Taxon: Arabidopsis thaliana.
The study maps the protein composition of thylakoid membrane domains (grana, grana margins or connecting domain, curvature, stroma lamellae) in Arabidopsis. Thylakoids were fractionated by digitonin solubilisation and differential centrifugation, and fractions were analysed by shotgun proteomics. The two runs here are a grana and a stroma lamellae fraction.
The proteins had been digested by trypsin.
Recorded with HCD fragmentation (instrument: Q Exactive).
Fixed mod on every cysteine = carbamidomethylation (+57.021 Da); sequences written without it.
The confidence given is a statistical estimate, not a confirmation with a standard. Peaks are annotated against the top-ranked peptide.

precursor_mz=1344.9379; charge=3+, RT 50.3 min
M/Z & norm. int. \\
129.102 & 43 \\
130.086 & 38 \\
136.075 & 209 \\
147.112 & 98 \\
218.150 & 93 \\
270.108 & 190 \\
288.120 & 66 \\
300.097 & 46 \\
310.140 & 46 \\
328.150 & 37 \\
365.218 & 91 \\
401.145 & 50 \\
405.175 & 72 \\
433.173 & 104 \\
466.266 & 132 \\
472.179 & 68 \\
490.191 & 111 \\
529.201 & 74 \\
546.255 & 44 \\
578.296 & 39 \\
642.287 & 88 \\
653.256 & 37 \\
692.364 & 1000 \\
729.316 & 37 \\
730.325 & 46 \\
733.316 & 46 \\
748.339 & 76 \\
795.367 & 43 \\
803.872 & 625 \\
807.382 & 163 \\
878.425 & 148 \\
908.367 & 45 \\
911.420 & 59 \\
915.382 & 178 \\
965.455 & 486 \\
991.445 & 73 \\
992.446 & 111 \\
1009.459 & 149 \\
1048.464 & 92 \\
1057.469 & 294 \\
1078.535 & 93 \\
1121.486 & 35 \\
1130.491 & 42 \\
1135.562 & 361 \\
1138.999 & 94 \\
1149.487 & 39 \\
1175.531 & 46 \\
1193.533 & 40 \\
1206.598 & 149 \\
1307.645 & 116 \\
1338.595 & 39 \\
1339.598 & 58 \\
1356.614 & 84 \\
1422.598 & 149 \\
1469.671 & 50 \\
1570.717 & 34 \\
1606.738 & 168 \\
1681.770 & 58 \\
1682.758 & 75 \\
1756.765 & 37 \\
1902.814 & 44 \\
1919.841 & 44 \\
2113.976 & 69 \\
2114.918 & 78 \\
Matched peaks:
147.112: y1 +K
218.150: y2 +A
365.218: y3 +F
466.266: y4 +T
692.364: y6 +PE
807.382: y7 +D
878.425: y8 +A
965.455: y9 +S
1078.535: y10 +L
1135.562: y11 +G
1206.598: y12 +A
1307.645: y13 +T
1681.770: y16 +GW[+15.9949]D
1057.469: y20 2+
1138.999: y21 2+ +Y
578.296: b5
1009.459: b9
1193.533: b11 +PS
1356.614: b12 +Y
129.102: y1-H2O
130.086: y1-NH3
1606.738: y15-H2O
803.872: y15-H2O 2+
1048.464: y20-H2O 2+
1130.491: y21-NH3 2+
991.445: b9-H2O
1175.531: b11-H2O
1338.595: b12-H2O
270.108: internal PGD
288.120: internal TGE
310.140: internal PET-H2O
328.150: internal PET
433.173: internal YPGD
490.191: internal W[+15.9949]DTA
546.255: internal PETFA
136.075: imm(Y)
1339.598: b12-H2O M+1
Peptide: YLGPFSENTPSYLTGEYPGDYGW[+15.9949]DTAGLSADPETFAK 60%; else YLGPFSENTPSYLTGEYP[+15.9949]GDYGWDTAGLSADPETFAK 10%
Localization is not certain.
Observed mass: 4031.792 Da